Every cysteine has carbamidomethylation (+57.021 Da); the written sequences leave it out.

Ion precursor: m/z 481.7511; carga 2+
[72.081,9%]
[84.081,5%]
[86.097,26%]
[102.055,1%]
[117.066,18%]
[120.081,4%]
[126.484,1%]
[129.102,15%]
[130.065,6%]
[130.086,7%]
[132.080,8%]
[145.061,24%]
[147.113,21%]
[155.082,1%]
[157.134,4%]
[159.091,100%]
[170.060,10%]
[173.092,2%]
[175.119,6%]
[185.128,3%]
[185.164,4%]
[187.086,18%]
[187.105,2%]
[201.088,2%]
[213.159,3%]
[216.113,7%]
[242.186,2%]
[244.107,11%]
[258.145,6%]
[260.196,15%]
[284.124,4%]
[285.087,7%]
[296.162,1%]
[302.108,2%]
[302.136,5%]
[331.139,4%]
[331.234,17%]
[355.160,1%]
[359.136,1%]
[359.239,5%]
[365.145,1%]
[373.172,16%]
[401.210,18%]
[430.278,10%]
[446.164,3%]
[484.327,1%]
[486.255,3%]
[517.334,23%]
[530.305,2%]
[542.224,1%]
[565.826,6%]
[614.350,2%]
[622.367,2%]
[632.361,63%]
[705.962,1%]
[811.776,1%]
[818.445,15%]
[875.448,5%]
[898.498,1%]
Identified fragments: W immonium = 159.09, y6 = 632.36, L/I immonium = 86.10, b2 = 145.06, y5 = 517.33, y1 = 147.11, a2 = 117.07, y7-NH3++ = 401.21, y3 = 331.23, internal DSVA = 373.17, y1-H2O = 129.10, y2 = 260.20, y7 = 818.45, internal GW = 244.11, V immonium = 72.08, y1-NH3 = 130.09, internal GW-CO = 216.11, internal SVA = 258.15, K-NH3 immonium = 84.08, internal DSV = 302.14, internal AL-CO = 157.13, b3 = 331.14, internal DSV-H2O = 284.12, internal AL = 185.13, b4 = 446.16, y6-H2O = 614.35, y2-H2O = 242.19, internal SV = 187.11, internal GWD = 359.14
Match: SGWDSVALK - confident
Molecular formula: C43H67N11O14
Calculated monoisotopic mass: 961.4869 Da
Intensity explained: 79%
Cleavages seen: 6 of 8
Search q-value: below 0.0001
From protein: Protein DOM34 homolog (SMACR_09218, A0A8S8ZEQ6)
Location: 121-129
Organism: Sordaria macrospora
Measured neutral mass: 961.488 Da

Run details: Organism(s): Sordaria macrospora. The sample: strain: R19027 (wild type); genotype: wild type; genome: PRJNA391581; material: mycelium; time: 7 days; medium: BMM liquid medium; method: trypsin digestion, pH 8. Protease: trypsin.